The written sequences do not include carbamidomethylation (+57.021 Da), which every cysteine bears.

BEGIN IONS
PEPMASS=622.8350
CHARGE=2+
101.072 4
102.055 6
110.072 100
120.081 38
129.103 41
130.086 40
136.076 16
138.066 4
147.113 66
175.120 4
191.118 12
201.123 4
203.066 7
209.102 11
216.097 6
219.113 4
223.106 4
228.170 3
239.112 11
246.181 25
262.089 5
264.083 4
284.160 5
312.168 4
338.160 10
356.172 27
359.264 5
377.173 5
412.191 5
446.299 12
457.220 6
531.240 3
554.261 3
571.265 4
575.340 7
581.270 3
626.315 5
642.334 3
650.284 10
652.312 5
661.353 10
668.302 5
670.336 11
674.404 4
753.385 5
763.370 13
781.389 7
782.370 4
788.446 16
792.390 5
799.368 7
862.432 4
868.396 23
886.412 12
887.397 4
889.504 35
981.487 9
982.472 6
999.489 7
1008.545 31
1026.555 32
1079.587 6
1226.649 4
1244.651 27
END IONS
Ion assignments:
- 147.113: y1 +K
- 246.181: y2 +V
- 359.264: y3 +L
- 446.299: y4 +S
- 575.340: y5 +E
- 674.404: y6 +V
- 788.446: y7 +N
- 889.504: y8 +T
- 1026.555: y9 +H
- 219.113: b2 +FA
- 356.172: b3 +H
- 457.220: b4 +T
- 571.265: b5 +N
- 670.336: b6 +V
- 799.368: b7 +E
- 886.412: b8 +S
- 999.489: b9 +L
- 129.103: y1-18
- 130.086: y1-17
- 228.170: y2-18
- 1008.545: y9-18
- 1079.587: y10-18
- 338.160: b3-18
- 652.312: b6-18
- 868.396: b8-18
- 981.487: b9-18
- 982.472: b9-17
- 191.118: a2
- 642.334: a6
- 201.123: internal-SL
- 209.102: internal-AH
- 216.097: internal-TN
- 239.112: internal-HT
- 102.055: immonium E
- 110.072: immonium H
- 120.081: immonium F
Peptide call: FAHTNVESLVK
Est. probability: 0.99
Competing matches: none found
Theoretical neutral mass: 1243.6561 Da; Precursor error: -0.5 ppm; Intensity explained: 78%; Bonds covered: 9 of 10

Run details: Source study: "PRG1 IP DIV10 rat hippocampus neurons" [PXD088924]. Material from Rattus norvegicus was analysed. Recorded for this sample: material: primary hippocampal neurons, immunoprecipitate; time: 10 days in vitro. Proteolysis was carried out with trypsin. Which instrument? Q Exactive HF-X. Peaks come from MaxQuant's processed lists, in which most multiply charged fragments are given as 1+.